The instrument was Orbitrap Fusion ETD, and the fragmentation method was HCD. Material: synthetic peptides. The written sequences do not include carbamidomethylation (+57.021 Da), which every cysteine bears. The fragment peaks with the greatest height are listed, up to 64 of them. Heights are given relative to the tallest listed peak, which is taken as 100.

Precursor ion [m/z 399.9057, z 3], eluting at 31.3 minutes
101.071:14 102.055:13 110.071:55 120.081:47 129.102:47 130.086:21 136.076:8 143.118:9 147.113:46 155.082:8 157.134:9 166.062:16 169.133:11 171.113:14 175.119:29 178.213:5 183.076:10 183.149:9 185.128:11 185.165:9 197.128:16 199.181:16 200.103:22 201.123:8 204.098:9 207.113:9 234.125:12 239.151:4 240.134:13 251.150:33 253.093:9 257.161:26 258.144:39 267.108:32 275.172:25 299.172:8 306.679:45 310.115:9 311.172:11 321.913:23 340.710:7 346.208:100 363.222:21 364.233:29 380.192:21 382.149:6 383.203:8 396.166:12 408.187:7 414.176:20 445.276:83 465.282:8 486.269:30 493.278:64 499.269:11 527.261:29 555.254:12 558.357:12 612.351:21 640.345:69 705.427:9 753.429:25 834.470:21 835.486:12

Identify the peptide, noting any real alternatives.
IIHEFLVAQK (confidence 99%)

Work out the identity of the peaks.
101.071 [imm. Q], 102.055 [imm. E], 110.071 [imm. H], 120.081 [imm. F], 129.102 [y1-H2O], 130.086 [y1-NH3], 143.118 [internal VA-CO], 147.113 [y1], 171.113 [internal VA], 199.181 [a2], 200.103 [internal AQ], 251.150 [internal IH], 257.161 [y2-H2O], 258.144 [y2-NH3], 267.108 [internal HE], 275.172 [y2], 299.172 [internal VAQ], 346.208 [y3], 364.233 [b3], 380.192 [internal IHE], 396.166 [internal HEF-H2O], 414.176 [internal HEF], 445.276 [y4], 465.282 [a4], 486.269 [y8++], 493.278 [b4], 527.261 [internal IHEF], 558.357 [y5], 612.351 [a5], 640.345 [b5], 705.427 [y6], 753.429 [b6], 834.470 [y7], 835.486 [y7 13C]

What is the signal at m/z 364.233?
m/z: 364.233 | Ion: b3 | Description: the first 3 residues (IIH), charge 1+